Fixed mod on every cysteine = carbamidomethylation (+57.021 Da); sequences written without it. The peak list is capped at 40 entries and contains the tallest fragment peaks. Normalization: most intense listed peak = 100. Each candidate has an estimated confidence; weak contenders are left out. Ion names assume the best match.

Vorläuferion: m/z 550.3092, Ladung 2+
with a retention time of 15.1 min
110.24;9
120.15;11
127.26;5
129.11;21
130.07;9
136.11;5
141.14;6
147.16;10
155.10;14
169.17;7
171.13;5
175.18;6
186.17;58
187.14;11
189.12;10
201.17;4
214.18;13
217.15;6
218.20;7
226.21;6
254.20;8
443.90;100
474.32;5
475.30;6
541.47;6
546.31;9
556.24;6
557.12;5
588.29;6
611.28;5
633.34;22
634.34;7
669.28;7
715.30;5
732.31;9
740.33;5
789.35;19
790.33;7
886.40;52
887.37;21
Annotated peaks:
147.16 → y1
218.20 → y2
546.31 → y6
633.34 → y7
732.31 → y8
789.35 → y9
886.40 → y10
443.90 → y10 2+
214.18 → b2
611.28 → b7
129.11 → y1-H2O
201.17 → y2-NH3
715.30 → y8-NH3
186.17 → a2
541.47 → parent-H2O 2+
634.34 → y7 13C
790.33 → y9 13C
887.37 → y10 13C
Leading candidate: NVPGVSGSAIAK
Reliability: 0.99
Modifications: none
Formula: C47H82N14O16
Explained intensity: 70%
Bonds covered: 8 of 11
Precursor neutral mass: 1098.604 Da
Residues whose order the peaks leave open: N1-V2, S8-I10

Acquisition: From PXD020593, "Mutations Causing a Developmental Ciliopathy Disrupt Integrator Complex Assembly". The study covers Drosophila melanogaster and Homo sapiens. The protease here was trypsin. Note that the instrument was Orbitrap Fusion. MS2 resolution: low (0.5 m/z tolerance).